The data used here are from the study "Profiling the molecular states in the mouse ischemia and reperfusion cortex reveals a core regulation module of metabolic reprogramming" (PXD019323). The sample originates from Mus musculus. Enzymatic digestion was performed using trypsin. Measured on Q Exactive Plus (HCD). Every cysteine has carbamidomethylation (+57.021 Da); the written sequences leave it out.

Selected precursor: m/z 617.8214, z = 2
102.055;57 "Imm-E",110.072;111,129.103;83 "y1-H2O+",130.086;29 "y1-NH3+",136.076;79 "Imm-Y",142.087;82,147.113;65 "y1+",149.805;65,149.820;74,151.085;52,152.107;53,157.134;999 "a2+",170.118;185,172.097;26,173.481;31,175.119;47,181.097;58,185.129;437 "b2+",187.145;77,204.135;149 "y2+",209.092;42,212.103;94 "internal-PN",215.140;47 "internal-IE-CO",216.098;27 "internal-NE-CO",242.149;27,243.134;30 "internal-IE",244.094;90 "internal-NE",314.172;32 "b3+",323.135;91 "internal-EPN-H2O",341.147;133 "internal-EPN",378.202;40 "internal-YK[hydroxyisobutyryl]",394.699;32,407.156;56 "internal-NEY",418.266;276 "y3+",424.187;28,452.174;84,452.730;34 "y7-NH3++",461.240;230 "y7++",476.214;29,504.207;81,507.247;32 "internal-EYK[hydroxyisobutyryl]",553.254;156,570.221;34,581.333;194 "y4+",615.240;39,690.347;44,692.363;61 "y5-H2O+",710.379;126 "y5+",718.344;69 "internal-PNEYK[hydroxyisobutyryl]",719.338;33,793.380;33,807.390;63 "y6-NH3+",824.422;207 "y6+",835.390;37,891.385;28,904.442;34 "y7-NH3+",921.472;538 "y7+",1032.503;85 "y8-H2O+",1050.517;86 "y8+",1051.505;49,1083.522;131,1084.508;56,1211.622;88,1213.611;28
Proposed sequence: AIEPNEYK[hydroxyisobutyryl]GK (fairly high)
Modified residues: hydroxyisobutyrylation on K8 | Formula: C55H87N13O19 | Precursor error: +3.3 ppm | Source protein: Gamma-glutamylcyclotransferase (Ggct, Q9D7X8) | Observed mass: 1233.628 Da